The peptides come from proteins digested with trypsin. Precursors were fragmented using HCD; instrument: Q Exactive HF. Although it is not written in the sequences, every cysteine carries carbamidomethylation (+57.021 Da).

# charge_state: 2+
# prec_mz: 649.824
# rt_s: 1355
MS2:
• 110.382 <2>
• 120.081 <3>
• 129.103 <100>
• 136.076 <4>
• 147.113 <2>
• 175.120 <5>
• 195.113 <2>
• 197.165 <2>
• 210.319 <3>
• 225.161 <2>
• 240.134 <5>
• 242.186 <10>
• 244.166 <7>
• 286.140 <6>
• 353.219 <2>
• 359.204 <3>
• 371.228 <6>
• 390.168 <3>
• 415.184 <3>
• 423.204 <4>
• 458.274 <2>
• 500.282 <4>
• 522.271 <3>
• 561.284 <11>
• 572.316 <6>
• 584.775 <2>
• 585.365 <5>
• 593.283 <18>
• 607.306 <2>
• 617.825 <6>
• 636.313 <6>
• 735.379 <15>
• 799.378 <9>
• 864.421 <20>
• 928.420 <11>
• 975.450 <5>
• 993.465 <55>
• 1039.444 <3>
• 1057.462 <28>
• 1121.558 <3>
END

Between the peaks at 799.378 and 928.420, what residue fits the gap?
The match is glutamate (E): gap 129.042, residue mass 129.043.

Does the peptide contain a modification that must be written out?
Yes, record oxidation on M9.

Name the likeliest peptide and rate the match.
IKEEYNVTM[+15.9949]R [high]

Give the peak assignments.
- y8-CH4SO, 993.465
- y8, 1057.462
- y7-CH4SO, 864.421
- y9^2, 593.283
- y6-CH4SO, 735.379
- y7, 928.420
- y9-CH4SO^2, 561.284
- b2, 242.186
- y6, 799.378
- b3, 371.228
- y5-CH4SO, 572.316
- prec-CH4SO^2, 617.825
- y5, 636.313
- y1, 175.120
- y3, 423.204
- immonium Y, 136.076
- y8-H2O, 1039.444
- y3-CH4SO, 359.204
- y4, 522.271
- y9-CH4SO, 1121.558
- y9-NH3^2, 584.775
- b2-NH3, 225.161
- b3-H2O, 353.219
- y4-CH4SO, 458.274

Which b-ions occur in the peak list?
b2 and b3.